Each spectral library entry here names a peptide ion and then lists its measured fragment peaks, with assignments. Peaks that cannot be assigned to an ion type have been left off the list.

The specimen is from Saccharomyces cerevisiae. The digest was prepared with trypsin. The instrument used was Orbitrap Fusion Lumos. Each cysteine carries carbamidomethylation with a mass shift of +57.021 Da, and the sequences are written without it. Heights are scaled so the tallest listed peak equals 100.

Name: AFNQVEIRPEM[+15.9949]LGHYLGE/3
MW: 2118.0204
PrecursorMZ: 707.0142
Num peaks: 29
110.071 14 immonium H
120.081 68 immonium F
136.076 15 immonium Y
191.118 100 a2
205.082 11 y2
219.113 34 b2
243.109 36 internal NQ
262.118 13 internal FN
277.155 11 internal YL
333.156 17 b3
342.177 10 internal NQV
461.215 16 b4
560.282 9 b5
618.286 9 y5
659.316 19 y11(2+)
675.307 13 y6
715.859 30 y12(2+)
748.381 14 y13-CH4SO(2+)
771.375 18 y13-H2O(2+)
780.380 77 y13(2+)
797.914 20 y14-CH4SO(2+)
829.914 72 y14(2+)
861.944 10 y15-CH4SO(2+)
885.433 23 y15-NH3(2+)
893.945 24 y15(2+)
918.966 18 y16-CH4SO(2+)
942.458 20 y16-NH3(2+)
950.965 58 y16(2+)
1161.519 11 y10
Probability: 0.99

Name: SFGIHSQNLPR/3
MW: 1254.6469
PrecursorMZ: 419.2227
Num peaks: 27
110.071 23 immonium H
120.081 25 immonium F
175.119 14 y1
207.113 100 a2
225.098 6 internal HS
228.134 4 internal NL
235.108 5 b2
251.150 4 internal IH
255.145 8 y2-NH3
272.171 16 y2
308.172 12 internal GIH
385.255 4 y3
395.204 4 internal GIHS
417.222 23 y7-H2O(2+)
426.227 61 y7(2+)
482.770 3 y8(2+)
499.299 11 y4
502.275 7 y9-H2O(2+)
502.773 7 y9-H2O(2+) isotope
511.280 34 y9(2+)
584.815 8 y10(2+)
610.335 4 y5-NH3
627.358 19 y5
696.379 3 y6-H2O
697.366 4 y6-NH3
714.390 81 y6
851.449 22 y7
Probability: 0.99

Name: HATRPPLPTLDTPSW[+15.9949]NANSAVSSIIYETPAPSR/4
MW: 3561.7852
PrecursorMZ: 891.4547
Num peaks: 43
136.076 17 immonium Y
175.119 9 y1
209.103 10 b2
359.204 17 y3
527.294 65 y5
600.330 19 b11(2+)
624.653 14 b17(3+)
624.986 22 b17(3+) isotope
628.341 55 y6
650.855 37 b12(2+)
651.357 37 b12(2+) isotope
691.678 13 b19(3+)
692.011 21 b19(3+) isotope
733.891 13 b14-H2O(2+)
742.896 29 b14(2+)
743.400 30 b14(2+) isotope
757.384 44 y7
773.444 13 b7
843.931 15 b15(2+)
844.434 18 b15(2+) isotope
900.954 13 b16(2+)
902.439 10 y8-H2O
920.448 92 y8
927.966 9 b17-NH3(2+)
936.475 16 b17(2+)
936.977 25 b17(2+) isotope
1015.527 9 y9-H2O
1033.532 100 y9
1037.007 8 b19(2+)
1063.518 10 b20-H2O(2+)
1064.022 23 b20-NH3(2+)
1072.528 14 b20(2+)
1073.030 26 b20(2+) isotope
1122.061 11 b21(2+)
1122.566 18 b21(2+) isotope
1146.617 16 y10
1199.660 13 b11
1200.091 11 b23-H2O(2+)
1200.584 24 b23-NH3(2+)
1233.646 20 y11
1300.707 9 b12
1320.681 42 y12
1419.747 17 y13
Probability: 0.90

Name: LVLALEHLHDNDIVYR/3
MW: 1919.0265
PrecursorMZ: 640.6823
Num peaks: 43
110.071 3 immonium H
136.076 4 immonium Y
157.134 4 internal LA-CO
175.119 5 y1
185.129 6 internal LA
185.165 60 a2
213.160 32 b2
223.155 2 internal HL-CO
251.150 4 internal HL
267.108 3 internal EH
284.197 2 internal VLA
298.212 2 internal LAL
321.156 2 y2-NH3
326.244 7 b3
338.182 3 y2
380.193 5 internal LEH
397.281 2 b4
437.251 5 y3
451.230 3 internal ALEH
493.277 2 internal LEHL
516.249 4 y8(2+)
532.270 2 y13(3+)
550.335 12 y4
569.965 6 y14(3+)
572.791 3 y9(2+)
632.813 2 y10-NH3(2+)
665.363 3 y5
696.836 6 y11-H2O(2+)
697.337 7 y11-H2O(2+) isotope
705.842 13 y11(2+)
762.384 27 y12(2+)
779.405 12 y6
788.898 2 y13-H2O(2+)
789.397 3 y13-H2O(2+) isotope
797.903 45 y13(2+)
845.440 4 y14-H2O(2+)
845.938 7 y14-NH3(2+)
854.445 100 y14(2+)
894.431 16 y7
903.979 12 y15(2+)
1031.491 41 y8
1144.575 16 y9
1281.635 5 y10
Probability: 0.99